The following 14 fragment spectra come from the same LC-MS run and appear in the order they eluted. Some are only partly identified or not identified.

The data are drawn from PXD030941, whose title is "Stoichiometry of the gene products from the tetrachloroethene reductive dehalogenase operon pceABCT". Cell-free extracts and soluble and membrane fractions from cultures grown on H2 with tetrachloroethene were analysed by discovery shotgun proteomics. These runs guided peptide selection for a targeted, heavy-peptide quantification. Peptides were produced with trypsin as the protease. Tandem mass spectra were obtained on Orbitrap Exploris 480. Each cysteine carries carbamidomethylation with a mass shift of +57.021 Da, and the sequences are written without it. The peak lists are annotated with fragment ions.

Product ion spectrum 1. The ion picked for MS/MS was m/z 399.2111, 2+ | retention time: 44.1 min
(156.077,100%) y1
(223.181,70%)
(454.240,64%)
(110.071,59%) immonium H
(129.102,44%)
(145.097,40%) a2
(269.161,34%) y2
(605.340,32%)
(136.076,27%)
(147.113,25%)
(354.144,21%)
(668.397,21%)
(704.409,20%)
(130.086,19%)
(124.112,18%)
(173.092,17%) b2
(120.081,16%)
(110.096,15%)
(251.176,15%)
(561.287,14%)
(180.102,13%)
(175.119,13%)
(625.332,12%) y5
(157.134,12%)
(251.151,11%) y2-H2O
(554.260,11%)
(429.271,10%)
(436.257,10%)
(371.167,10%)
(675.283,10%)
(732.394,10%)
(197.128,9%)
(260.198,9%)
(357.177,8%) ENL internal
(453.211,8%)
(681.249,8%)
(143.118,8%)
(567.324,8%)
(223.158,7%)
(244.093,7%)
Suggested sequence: TAENLLH (confidence 85%)
Modifications: none; Peptide ends: one end was not made by the enzyme

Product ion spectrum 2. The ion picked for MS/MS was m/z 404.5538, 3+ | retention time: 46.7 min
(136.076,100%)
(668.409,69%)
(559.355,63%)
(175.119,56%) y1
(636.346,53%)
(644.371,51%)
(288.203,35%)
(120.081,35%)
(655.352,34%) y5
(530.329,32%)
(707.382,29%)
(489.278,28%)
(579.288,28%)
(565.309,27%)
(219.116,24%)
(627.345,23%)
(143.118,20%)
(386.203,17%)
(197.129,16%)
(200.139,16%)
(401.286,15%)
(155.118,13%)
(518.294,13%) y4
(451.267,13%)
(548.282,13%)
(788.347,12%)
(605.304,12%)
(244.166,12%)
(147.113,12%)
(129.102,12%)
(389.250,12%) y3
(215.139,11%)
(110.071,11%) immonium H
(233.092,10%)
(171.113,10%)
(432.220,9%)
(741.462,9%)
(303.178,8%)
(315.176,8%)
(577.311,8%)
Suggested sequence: VVDEIHEITR selected as M+1 (confidence 80%)

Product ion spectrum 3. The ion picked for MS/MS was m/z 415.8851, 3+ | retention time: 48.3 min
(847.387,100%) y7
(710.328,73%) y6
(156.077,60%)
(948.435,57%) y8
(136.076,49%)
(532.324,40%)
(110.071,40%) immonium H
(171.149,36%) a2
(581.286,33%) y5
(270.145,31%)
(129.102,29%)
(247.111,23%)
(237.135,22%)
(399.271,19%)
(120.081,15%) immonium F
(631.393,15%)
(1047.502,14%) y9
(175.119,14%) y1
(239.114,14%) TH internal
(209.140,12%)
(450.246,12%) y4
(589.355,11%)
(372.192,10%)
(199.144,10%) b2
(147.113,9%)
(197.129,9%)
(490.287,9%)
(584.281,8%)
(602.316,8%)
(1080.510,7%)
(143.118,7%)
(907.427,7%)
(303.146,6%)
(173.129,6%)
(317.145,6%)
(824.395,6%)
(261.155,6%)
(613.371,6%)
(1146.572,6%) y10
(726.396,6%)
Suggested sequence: VVVTHEMGFAR (confidence 99%)
Modifications: none; Peptide ends: one end was not made by the enzyme

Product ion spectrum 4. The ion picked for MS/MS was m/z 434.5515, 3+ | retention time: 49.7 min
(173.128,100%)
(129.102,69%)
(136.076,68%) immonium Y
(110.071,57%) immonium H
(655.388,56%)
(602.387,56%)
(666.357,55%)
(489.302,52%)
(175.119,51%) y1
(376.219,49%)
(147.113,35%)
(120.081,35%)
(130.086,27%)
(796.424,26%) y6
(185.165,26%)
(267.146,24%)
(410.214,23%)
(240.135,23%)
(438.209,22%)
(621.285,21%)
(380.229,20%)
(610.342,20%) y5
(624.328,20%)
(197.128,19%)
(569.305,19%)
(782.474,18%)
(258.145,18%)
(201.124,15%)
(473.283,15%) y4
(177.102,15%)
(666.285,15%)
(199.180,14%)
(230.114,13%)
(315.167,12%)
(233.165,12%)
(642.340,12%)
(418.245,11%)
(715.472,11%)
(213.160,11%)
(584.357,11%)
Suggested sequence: YGEGVWHVAQR (confidence 85%)
Modifications: none; Peptide ends: one end was not made by the enzyme

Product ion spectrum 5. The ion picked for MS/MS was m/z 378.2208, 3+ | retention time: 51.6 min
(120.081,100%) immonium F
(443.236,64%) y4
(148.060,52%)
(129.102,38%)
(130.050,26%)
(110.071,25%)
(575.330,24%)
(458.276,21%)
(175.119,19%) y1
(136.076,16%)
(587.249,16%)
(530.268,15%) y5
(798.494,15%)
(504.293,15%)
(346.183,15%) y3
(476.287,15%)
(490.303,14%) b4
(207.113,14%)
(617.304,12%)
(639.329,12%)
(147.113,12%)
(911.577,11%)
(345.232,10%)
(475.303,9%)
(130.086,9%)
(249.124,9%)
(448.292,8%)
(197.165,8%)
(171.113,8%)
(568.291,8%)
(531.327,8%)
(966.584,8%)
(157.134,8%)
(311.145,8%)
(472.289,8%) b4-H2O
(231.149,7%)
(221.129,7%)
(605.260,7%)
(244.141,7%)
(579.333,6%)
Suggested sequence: KLTFLSPNGR (confidence 99%)
Modifications: none; Peptide ends: one end was not made by the enzyme

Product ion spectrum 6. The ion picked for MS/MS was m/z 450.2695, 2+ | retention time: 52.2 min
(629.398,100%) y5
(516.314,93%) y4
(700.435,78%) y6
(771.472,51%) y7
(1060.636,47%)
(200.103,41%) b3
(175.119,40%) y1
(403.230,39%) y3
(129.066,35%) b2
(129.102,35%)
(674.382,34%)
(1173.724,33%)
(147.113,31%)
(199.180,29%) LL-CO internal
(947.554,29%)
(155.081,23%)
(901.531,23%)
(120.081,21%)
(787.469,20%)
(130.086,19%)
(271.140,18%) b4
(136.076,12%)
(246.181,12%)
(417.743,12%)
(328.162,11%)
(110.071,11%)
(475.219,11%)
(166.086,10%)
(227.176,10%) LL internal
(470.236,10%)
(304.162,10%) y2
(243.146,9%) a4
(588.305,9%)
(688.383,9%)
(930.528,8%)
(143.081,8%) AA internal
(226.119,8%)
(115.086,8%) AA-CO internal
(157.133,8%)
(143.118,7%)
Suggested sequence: GAAALLVER (confidence 99%)
Modifications: none; Peptide ends: one end was not made by the enzyme

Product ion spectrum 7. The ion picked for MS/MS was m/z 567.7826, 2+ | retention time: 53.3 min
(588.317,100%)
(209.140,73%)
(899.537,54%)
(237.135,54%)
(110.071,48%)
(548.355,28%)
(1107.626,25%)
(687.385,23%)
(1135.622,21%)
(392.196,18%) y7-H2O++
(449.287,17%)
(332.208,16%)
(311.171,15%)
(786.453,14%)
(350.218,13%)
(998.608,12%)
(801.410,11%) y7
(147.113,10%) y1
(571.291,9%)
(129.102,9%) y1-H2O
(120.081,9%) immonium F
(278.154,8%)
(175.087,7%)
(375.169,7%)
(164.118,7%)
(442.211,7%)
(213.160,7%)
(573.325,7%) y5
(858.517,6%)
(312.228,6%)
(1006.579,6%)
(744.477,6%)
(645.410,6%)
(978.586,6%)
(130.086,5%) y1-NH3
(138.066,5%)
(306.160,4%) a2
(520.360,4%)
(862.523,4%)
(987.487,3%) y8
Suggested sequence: FWNNPESIK (confidence 85%)
Modifications: none; Peptide ends: one end was not made by the enzyme

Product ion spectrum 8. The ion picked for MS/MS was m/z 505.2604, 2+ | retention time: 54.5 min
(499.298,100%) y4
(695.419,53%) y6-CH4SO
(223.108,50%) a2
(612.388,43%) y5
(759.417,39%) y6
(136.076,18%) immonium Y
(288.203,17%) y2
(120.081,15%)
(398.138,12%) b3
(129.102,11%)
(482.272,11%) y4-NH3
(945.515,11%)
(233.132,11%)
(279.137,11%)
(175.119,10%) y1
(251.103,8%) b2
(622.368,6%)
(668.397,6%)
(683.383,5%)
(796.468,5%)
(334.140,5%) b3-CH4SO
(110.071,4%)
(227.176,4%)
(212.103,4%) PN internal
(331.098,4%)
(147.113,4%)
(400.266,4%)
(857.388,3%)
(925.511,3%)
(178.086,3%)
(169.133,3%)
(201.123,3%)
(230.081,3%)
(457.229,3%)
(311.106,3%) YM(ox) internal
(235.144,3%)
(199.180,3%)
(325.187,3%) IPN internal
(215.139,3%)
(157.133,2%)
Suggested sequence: SYM(ox)IPNIR (confidence 99%)
Modifications: oxidation on M3; Peptide ends: one end was not made by the enzyme

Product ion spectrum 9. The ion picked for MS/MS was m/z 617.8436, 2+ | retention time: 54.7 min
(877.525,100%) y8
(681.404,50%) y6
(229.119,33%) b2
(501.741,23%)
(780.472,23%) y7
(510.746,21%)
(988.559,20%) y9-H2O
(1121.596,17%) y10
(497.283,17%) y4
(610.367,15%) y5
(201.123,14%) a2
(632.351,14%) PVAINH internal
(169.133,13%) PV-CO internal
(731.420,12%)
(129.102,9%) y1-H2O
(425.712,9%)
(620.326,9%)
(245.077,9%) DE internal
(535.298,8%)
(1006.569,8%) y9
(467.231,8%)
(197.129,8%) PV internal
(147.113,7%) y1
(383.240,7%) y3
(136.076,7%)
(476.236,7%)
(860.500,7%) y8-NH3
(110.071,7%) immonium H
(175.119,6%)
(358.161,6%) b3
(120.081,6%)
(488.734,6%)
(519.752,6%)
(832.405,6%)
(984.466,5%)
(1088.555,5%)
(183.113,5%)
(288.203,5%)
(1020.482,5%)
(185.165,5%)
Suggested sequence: IDEPVAINHVK (confidence 99%)
Modifications: none; Peptide ends: one end was not made by the enzyme

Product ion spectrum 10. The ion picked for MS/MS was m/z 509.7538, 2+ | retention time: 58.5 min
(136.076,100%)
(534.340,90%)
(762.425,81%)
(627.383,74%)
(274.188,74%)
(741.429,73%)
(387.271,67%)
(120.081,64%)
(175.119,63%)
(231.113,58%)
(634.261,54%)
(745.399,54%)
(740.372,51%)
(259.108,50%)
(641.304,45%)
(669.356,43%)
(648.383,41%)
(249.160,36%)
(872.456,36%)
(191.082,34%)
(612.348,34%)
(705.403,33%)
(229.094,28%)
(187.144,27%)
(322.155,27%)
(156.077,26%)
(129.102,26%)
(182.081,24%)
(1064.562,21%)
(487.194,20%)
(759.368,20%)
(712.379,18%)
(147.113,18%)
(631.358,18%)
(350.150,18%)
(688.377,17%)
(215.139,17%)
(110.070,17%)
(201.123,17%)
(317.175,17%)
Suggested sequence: no reliable match

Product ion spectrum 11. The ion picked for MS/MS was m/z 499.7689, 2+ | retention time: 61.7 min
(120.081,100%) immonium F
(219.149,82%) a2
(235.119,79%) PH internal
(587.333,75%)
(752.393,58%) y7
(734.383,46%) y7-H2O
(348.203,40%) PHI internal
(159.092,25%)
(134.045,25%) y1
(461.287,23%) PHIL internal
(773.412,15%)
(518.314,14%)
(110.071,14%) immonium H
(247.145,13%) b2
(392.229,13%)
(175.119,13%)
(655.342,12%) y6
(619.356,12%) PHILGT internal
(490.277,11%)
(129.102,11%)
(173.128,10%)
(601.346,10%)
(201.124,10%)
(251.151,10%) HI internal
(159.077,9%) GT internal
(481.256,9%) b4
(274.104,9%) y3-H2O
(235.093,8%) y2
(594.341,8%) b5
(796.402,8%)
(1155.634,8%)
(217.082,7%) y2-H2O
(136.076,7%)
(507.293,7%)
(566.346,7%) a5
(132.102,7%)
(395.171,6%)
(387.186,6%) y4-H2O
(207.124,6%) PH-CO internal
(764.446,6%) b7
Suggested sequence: VFPHILGTD (confidence 99%)
Modifications: none; Peptide ends: one end was not made by the enzyme

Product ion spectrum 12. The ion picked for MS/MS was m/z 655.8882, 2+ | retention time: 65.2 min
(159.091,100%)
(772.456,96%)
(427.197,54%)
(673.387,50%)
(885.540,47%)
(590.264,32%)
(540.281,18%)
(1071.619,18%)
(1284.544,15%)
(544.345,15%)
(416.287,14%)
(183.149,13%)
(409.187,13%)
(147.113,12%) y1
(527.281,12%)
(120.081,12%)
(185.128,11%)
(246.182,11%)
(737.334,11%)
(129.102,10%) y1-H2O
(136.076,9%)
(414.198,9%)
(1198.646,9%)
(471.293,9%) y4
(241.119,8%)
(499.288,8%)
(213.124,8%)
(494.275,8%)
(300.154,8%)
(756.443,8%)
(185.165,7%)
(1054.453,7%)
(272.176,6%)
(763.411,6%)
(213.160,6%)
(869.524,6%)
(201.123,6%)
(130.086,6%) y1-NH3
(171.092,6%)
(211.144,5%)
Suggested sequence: EAALLQTLPNLK (confidence 40%)

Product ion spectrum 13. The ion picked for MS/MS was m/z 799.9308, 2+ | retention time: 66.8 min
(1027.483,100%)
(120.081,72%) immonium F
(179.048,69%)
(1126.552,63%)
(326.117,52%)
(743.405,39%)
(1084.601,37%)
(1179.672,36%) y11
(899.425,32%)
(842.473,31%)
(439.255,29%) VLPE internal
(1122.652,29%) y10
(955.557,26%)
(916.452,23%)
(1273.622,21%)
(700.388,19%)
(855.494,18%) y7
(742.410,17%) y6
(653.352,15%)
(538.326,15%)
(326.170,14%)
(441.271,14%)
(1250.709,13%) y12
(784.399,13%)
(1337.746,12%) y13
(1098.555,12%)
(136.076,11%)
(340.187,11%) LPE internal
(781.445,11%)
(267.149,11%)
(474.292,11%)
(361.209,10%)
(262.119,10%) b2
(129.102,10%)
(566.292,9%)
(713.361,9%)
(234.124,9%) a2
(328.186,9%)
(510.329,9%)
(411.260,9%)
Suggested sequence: NFSAGPAVLPEEVLR (confidence 90%)
Modifications: none; Peptide ends: one end was not made by the enzyme

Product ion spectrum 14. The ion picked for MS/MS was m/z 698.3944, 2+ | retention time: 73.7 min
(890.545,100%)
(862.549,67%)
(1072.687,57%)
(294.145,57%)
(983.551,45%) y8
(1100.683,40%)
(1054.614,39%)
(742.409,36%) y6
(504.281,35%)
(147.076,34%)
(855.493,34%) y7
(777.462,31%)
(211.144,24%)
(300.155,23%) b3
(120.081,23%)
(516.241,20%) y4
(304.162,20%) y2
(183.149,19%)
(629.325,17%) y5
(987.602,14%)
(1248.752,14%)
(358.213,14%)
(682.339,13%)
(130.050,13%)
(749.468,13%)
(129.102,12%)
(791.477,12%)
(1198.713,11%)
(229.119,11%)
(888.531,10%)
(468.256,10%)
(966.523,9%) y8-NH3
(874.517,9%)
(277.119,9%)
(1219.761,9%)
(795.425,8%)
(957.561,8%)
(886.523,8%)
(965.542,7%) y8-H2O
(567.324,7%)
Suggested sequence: ADLIQILLPDER (confidence 99%)
Modifications: none; Peptide ends: one end was not made by the enzyme